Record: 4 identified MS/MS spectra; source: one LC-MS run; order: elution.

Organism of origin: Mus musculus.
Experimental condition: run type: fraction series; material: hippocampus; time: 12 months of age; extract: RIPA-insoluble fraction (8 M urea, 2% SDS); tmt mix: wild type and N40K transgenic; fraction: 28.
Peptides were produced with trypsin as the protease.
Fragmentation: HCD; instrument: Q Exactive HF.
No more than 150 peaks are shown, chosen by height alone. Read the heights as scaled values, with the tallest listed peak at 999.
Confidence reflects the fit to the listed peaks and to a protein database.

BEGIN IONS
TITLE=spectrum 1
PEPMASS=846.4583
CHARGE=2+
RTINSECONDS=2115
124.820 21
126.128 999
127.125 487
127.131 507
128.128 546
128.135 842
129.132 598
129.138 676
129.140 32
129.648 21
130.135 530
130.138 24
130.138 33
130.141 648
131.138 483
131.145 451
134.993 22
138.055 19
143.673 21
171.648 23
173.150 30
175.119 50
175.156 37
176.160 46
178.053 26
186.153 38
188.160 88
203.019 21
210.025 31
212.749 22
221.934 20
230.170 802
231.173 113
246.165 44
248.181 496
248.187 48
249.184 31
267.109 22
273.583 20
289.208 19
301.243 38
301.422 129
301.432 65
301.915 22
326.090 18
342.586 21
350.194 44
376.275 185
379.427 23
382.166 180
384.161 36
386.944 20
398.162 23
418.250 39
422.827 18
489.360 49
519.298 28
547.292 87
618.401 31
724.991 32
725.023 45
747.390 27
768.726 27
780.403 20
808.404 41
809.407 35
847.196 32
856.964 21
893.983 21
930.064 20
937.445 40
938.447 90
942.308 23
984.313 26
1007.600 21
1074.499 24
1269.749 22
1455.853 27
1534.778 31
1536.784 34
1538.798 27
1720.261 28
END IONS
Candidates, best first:
* [+229.1629]-STEFNEHELK[+229.1629] (confidence 90%)
Protein: Visinin-like protein 1 (Vsnl1, P62761) | Organism: Mus musculus | Neutral mass: 1690.902 Da
Ions assigned: 376.275: y1, 489.360: y2, 618.401: y3, 418.250: b2, 547.292: b3, 808.404: b5, 937.445: b6, 1074.499: b7, 289.208: a1, 519.298: a3, 780.403: a5, 230.170: tag ion, 126.128: reporter ion, 127.125: reporter ion, 127.131: reporter ion, 128.128: reporter ion, 128.135: reporter ion, 129.132: reporter ion, 129.138: reporter ion, 129.140: reporter ion, 130.135: reporter ion, 130.138: reporter ion, 130.138: reporter ion, 130.141: reporter ion, 131.138: reporter ion, 131.145: reporter ion, 231.173: tag ion 13C, 809.407: b5 13C

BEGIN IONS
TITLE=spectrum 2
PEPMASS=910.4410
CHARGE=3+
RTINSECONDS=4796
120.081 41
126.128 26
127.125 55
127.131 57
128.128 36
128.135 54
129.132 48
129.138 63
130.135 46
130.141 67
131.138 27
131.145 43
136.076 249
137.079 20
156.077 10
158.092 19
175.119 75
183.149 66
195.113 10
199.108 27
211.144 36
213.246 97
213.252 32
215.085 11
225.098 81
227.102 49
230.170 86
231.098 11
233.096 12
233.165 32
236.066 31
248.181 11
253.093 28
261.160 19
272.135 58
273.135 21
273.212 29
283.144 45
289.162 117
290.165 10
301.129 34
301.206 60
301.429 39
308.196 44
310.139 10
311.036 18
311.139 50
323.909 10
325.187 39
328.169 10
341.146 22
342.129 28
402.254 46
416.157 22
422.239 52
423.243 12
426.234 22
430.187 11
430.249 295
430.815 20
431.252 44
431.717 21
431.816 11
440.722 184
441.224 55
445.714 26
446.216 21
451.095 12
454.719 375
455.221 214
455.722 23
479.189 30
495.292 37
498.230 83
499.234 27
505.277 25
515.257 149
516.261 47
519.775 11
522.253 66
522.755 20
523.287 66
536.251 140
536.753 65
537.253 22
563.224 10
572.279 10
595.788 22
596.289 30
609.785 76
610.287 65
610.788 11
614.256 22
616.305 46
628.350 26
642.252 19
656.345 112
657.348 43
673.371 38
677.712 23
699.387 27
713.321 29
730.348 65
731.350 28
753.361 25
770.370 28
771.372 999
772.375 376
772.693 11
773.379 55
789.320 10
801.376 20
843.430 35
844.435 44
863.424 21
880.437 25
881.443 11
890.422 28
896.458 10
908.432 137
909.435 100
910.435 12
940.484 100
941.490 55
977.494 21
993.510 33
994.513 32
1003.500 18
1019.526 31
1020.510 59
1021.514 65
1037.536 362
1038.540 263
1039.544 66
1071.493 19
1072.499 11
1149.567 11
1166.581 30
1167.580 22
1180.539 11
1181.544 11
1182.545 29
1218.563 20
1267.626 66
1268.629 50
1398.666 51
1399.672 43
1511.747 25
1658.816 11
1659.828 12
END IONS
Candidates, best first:
* [+229.1629]-AEPEDHYFLMTEPPLNTPENR (confidence 99%)
Protein: Actin-related protein 3B (Actr3b, Q641P0) | Organism: Mus musculus | Neutral mass: 2728.301 Da
Ions assigned: 175.119: y1, 289.162: y2, 515.257: y4, 616.305: y5, 730.348: y6, 843.430: y7, 940.484: y8, 1037.536: y9, 1166.581: y10, 1267.626: y11, 1398.666: y12, 1511.747: y13, 1658.816: y14, 301.206: b1, 430.249: b2, 656.345: b4, 771.372: b5, 908.432: b6, 454.719: b6++, 1071.493: b7, 536.251: b7++, 1218.563: b8, 609.785: b8++, 158.092: y1-NH3, 272.135: y2-NH3, 498.230: y4-NH3, 713.321: y6-NH3, 1019.526: y9-H2O, 1020.510: y9-NH3, 753.361: b5-H2O, 890.422: b6-H2O, 445.714: b6-H2O++, 273.212: a1, 402.254: a2, 628.350: a4, 880.437: a6, 910.435: prec+++, 183.149: internal PL-CO, 195.113: internal PP, 199.108: internal TP, 211.144: internal PL, 215.085: internal MT-H2O, 225.098: internal DH-CO, 227.102: internal EP, 231.098: internal TE, 233.096: internal MT, 233.165: internal FL-CO, 253.093: internal DH, 261.160: internal FL, 273.135: internal HY-CO, 283.144: internal YF-CO, 301.129: internal HY, 308.196: internal PPL, 311.139: internal YF, 325.187: internal PLN, 341.146: internal PEN, 342.129: internal PED, 416.157: internal DHY, 422.239: internal PPLN, 426.234: internal PLNT, 479.189: internal PEDH, 523.287: internal PPLNT, 563.224: internal DHYF, 642.252: internal PEDHY, 789.320: internal PEDHYF, 120.081: immonium F, 136.076: immonium Y, 230.170: tag ion, 126.128: reporter ion, 127.125: reporter ion, 127.131: reporter ion, 128.128: reporter ion, 128.135: reporter ion, 129.132: reporter ion, 129.138: reporter ion, 130.135: reporter ion, 130.141: reporter ion, 131.138: reporter ion, 131.145: reporter ion, 137.079: immonium Y 13C, 290.165: y2 13C, 423.243: internal PPLN 13C, 431.252: b2 13C, 446.216: b6-H2O++ 13C, 455.221: b6++ 13C, 455.722: b6++ 13C2, 499.234: y4-NH3 13C, 516.261: y4 13C, 536.753: b7++ 13C, 537.253: b7++ 13C2, 610.287: b8++ 13C, 610.788: b8++ 13C2, 657.348: b4 13C, 731.350: y6 13C, 772.375: b5 13C, 773.379: b5 13C2, 881.443: a6 13C, 909.435: b6 13C, 941.490: y8 13C, 1021.514: y9-NH3 13C, 1038.540: y9 13C, 1039.544: y9 13C2, 1072.499: b7 13C, 1167.580: y10 13C, 1268.629: y11 13C, 1399.672: y12 13C, 1659.828: y14 13C

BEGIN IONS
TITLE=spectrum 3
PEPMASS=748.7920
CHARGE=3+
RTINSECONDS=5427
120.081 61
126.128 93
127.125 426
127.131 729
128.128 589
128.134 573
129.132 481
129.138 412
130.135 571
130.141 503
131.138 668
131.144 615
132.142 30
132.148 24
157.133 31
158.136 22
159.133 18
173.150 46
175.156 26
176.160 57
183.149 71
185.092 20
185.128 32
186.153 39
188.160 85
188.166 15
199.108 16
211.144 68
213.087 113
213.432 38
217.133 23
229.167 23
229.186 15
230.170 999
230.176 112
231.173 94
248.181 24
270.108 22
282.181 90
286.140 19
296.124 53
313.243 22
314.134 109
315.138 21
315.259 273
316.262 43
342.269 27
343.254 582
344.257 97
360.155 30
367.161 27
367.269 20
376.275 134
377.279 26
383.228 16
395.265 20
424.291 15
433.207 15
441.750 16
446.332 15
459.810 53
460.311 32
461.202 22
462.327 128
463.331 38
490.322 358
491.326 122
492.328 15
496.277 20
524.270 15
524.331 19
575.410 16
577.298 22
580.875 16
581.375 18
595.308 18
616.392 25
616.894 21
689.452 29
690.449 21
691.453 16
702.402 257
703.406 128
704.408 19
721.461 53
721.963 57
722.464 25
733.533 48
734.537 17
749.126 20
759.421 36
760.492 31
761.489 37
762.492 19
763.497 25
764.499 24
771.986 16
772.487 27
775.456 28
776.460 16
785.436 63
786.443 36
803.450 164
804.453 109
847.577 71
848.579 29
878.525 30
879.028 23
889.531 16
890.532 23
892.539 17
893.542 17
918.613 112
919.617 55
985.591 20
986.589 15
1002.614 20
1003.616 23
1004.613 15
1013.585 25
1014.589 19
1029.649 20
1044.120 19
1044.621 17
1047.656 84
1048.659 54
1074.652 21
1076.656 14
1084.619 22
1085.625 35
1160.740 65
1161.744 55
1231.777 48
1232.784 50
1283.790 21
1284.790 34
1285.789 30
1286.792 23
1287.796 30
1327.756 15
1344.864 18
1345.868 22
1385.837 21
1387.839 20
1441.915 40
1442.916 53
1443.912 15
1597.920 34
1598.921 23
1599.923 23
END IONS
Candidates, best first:
* [+229.1629]-LFPDTPLALEANK[+229.1629]K[+229.1629] (confidence 99%)
Protein: Interleukin enhancer-binding factor 3 (Ilf3, Q9Z1X4) | Organism: Mus musculus | Neutral mass: 2243.354 Da
Ions assigned: 376.275: y1, 733.533: y2, 367.269: y2++, 847.577: y3, 424.291: y3++, 918.613: y4, 459.810: y4++, 1047.656: y5, 524.331: y5++, 1160.740: y6, 580.875: y6++, 1231.777: y7, 616.392: y7++, 1344.864: y8, 1441.915: y9, 721.461: y9++, 771.986: y10++, 343.254: b1, 490.322: b2, 702.402: b4, 803.450: b5, 1013.585: b7, 1084.619: b8, 1029.649: y5-H2O, 785.436: b5-H2O, 315.259: a1, 462.327: a2, 775.456: a5, 985.591: a7, 157.133: internal LA-CO, 183.149: internal PL-CO, 185.092: internal PD-CO, 185.128: internal LA, 199.108: internal TP, 211.144: internal PL, 213.087: internal PD, 282.181: internal PLA, 296.124: internal PDT-H2O, 314.134: internal PDT, 360.155: internal FPD, 383.228: internal TPLA, 395.265: internal PLAL, 461.202: internal FPDT, 524.270: internal PDTPL, 595.308: internal PDTPLA, 120.081: immonium F, 230.170: tag ion, 126.128: reporter ion, 127.125: reporter ion, 127.131: reporter ion, 128.128: reporter ion, 128.134: reporter ion, 129.132: reporter ion, 129.138: reporter ion, 130.135: reporter ion, 130.141: reporter ion, 131.138: reporter ion, 131.144: reporter ion, 132.142: reporter ion 13C, 132.148: reporter ion 13C, 231.173: tag ion 13C, 315.138: internal PDT 13C, 316.262: a1 13C, 344.257: b1 13C, 377.279: y1 13C, 460.311: y4++ 13C, 463.331: a2 13C, 491.326: b2 13C, 492.328: b2 13C2, 581.375: y6++ 13C, 616.894: y7++ 13C, 703.406: b4 13C, 704.408: b4 13C2, 721.963: y9++ 13C, 722.464: y9++ 13C2, 734.537: y2 13C, 772.487: y10++ 13C, 776.460: a5 13C, 786.443: b5-H2O 13C, 804.453: b5 13C, 848.579: y3 13C, 919.617: y4 13C, 986.589: a7 13C, 1014.589: b7 13C, 1048.659: y5 13C, 1161.744: y6 13C, 1232.784: y7 13C, 1345.868: y8 13C, 1442.916: y9 13C, 1443.912: y9 13C2

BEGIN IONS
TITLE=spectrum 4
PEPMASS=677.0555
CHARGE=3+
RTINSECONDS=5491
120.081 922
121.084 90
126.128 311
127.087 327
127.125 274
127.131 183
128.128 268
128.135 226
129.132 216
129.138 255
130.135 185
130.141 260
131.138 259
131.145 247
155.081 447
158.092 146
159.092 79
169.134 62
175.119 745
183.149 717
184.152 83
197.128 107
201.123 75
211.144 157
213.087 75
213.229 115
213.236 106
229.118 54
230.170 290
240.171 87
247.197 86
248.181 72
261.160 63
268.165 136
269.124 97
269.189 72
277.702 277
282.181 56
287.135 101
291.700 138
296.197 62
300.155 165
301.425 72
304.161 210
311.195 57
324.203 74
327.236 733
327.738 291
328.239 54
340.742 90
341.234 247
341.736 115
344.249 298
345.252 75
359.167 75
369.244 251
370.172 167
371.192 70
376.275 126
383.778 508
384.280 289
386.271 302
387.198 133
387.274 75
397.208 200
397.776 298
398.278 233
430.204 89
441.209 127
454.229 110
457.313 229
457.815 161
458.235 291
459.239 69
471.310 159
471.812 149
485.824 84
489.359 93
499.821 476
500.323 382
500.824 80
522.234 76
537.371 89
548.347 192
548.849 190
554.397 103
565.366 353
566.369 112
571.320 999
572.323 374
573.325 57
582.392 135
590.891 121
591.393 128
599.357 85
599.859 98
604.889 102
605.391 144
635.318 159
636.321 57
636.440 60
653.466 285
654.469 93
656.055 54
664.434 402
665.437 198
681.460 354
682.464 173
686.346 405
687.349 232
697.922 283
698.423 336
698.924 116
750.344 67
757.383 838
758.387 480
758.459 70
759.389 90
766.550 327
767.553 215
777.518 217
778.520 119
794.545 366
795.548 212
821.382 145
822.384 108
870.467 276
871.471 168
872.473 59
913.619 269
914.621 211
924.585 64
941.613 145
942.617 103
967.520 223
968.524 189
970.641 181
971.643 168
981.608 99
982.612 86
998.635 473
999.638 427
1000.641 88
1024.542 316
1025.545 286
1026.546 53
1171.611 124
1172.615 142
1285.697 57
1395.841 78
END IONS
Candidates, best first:
* [+229.1629]-RPVVLFGPIADIAM[+15.9949]ER (confidence 99%)
Protein: Tight junction protein 2 (Tjp2, Q9Z0U1) | Organism: Mus musculus | Neutral mass: 2028.145 Da
Ions assigned: 175.119: y1, 304.161: y2, 522.234: y4, 635.318: y5, 750.344: y6, 821.382: y7, 386.271: b1, 582.392: b3, 291.700: b3++, 681.460: b4, 341.234: b4++, 794.545: b5, 397.776: b5++, 941.613: b6, 471.310: b6++, 998.635: b7, 499.821: b7++, 548.347: b8++, 604.889: b9++, 697.922: b11++, 158.092: y1-NH3, 287.135: y2-NH3, 387.198: y3-CH4SO, 458.235: y4-CH4SO, 571.320: y5-CH4SO, 686.346: y6-CH4SO, 757.383: y7-CH4SO, 870.467: y8-CH4SO, 967.520: y9-CH4SO, 1024.542: y10-CH4SO, 1171.611: y11-CH4SO, 565.366: b3-NH3, 664.434: b4-NH3, 777.518: b5-NH3, 924.585: b6-NH3, 981.608: b7-NH3, 554.397: a3, 653.466: a4, 766.550: a5, 913.619: a6, 970.641: a7, 268.165: internal GPI, 282.181: internal PIA, 296.197: internal PVV, 300.155: internal IAD, 371.192: internal ADIA, 397.208: internal PIAD, 120.081: immonium F, 230.170: tag ion, 126.128: reporter ion, 127.125: reporter ion, 127.131: reporter ion, 128.128: reporter ion, 128.135: reporter ion, 129.132: reporter ion, 129.138: reporter ion, 130.135: reporter ion, 130.141: reporter ion, 131.138: reporter ion, 131.145: reporter ion, 121.084: immonium F 13C, 341.736: b4++ 13C, 387.274: b1 13C, 398.278: b5++ 13C, 459.239: y4-CH4SO 13C, 471.812: b6++ 13C, 500.323: b7++ 13C, 500.824: b7++ 13C2, 548.849: b8++ 13C, 566.369: b3-NH3 13C, 572.323: y5-CH4SO 13C, 573.325: y5-CH4SO 13C2, 605.391: b9++ 13C, 636.321: y5 13C, 654.469: a4 13C, 665.437: b4-NH3 13C, 682.464: b4 13C, 687.349: y6-CH4SO 13C, 698.423: b11++ 13C, 698.924: b11++ 13C2, 758.387: y7-CH4SO 13C, 759.389: y7-CH4SO 13C2, 767.553: a5 13C, 778.520: b5-NH3 13C, 795.548: b5 13C, 822.384: y7 13C, 871.471: y8-CH4SO 13C, 872.473: y8-CH4SO 13C2, 914.621: a6 13C, 942.617: b6 13C, 968.524: y9-CH4SO 13C, 971.643: a7 13C, 982.612: b7-NH3 13C, 999.638: b7 13C, 1000.641: b7 13C2, 1025.545: y10-CH4SO 13C, 1026.546: y10-CH4SO 13C2, 1172.615: y11-CH4SO 13C